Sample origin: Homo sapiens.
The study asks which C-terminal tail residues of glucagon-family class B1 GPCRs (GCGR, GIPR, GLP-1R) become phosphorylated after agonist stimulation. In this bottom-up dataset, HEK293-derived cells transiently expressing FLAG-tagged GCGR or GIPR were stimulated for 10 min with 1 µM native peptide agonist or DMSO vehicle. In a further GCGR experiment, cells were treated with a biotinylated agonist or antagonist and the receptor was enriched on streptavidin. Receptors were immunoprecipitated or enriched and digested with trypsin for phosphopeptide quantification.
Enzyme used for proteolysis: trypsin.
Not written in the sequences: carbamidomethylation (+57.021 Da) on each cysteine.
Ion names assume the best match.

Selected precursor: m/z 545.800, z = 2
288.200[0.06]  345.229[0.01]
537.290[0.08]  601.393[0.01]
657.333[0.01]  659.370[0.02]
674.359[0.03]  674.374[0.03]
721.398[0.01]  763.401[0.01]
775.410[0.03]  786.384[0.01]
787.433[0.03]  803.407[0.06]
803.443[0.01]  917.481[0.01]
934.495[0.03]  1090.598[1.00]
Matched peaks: y2 +LR at 288.200, y5 +LEE at 659.370, y6 +Q at 787.433, y7 +F at 934.495, b5 at 674.359, b6 +E at 803.407, y7-NH3 at 917.481, b5-NH3 at 657.333, b6-NH3 at 786.384, a6 at 775.410, prec-NH3²⁺ at 537.290, prec at 1090.598
Leading candidate: RFQLEELR [high, 99%]
Intensity explained: 94%
Bond coverage: 5 of 7
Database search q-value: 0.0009
Protein's organism: Homo sapiens